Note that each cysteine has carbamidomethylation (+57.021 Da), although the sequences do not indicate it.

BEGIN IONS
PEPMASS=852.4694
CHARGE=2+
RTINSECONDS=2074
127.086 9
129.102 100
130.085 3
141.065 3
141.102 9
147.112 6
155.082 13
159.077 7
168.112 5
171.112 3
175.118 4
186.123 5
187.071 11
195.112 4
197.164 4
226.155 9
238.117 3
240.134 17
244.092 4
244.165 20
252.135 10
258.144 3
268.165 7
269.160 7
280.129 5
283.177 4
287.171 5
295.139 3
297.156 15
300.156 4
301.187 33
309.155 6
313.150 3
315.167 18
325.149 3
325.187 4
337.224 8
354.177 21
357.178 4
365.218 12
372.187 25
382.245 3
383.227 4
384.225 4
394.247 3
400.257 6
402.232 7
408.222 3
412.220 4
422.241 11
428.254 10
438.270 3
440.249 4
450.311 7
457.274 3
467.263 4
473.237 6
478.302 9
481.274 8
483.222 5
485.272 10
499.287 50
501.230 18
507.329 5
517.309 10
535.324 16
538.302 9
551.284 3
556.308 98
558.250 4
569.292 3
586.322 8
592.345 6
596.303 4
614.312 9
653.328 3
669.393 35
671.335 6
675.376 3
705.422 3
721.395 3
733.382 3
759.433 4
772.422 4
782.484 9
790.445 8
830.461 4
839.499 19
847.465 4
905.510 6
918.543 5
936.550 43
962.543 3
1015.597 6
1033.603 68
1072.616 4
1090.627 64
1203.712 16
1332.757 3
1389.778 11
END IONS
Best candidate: GEKGELGPPGLLGPTGPK (prob. 99%)
Modifications: none
Molecular formula: C76H126N20O24
Monoisotopic mass: 1702.9254 Da
Measured neutral mass: 1702.924 Da
Stretches of unproven order: G1-E2
Peak assignments: 147.112 y1 | 244.165 y2 | 301.187 y3 | 402.232 y4 | 499.287 y5 | 556.308 y6 | 669.393 y7 | 782.484 y8 | 839.499 y9 | 936.550 y10 | 1033.603 y11 | 517.309 y11^2 | 1090.627 y12 | 1203.712 y13 | 1332.757 y14 | 1389.778 y15 | 759.433 y16^2 | 187.071 b2 | 315.167 b3 | 372.187 b4 | 501.230 b5 | 614.312 b6 | 671.335 b7 | 129.102 y1-H2O | 130.085 y1-NH3 | 226.155 y2-H2O | 283.177 y3-H2O | 384.225 y4-H2O | 481.274 y5-H2O | 538.302 y6-H2O | 918.543 y10-H2O | 1015.597 y11-H2O | 1072.616 y12-H2O | 297.156 b3-H2O | 354.177 b4-H2O | 483.222 b5-H2O | 596.303 b6-H2O | 653.328 b7-H2O | 159.077 a2 | 287.171 a3 | 473.237 a5 | 586.322 a6 | 127.086 GP-CO internal | 155.082 GP internal | 171.112 LG internal | 186.123 KG internal | 195.112 PP internal | 240.134 EK-H2O internal | 252.135 GPP internal | 258.144 EK internal | 268.165 LGP internal | 300.156 GEL internal | 309.155 GPPG internal | 313.150 GPTG internal | 357.178 GELG internal | 365.218 LGPP internal | 428.254 KGEL internal | 438.270 PGLLG internal | 478.302 PPGLL internal | 535.324 PPGLLG internal

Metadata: Sample details: run type: standard. Fragmentation was carried out by HCD. Source: synthetic peptides.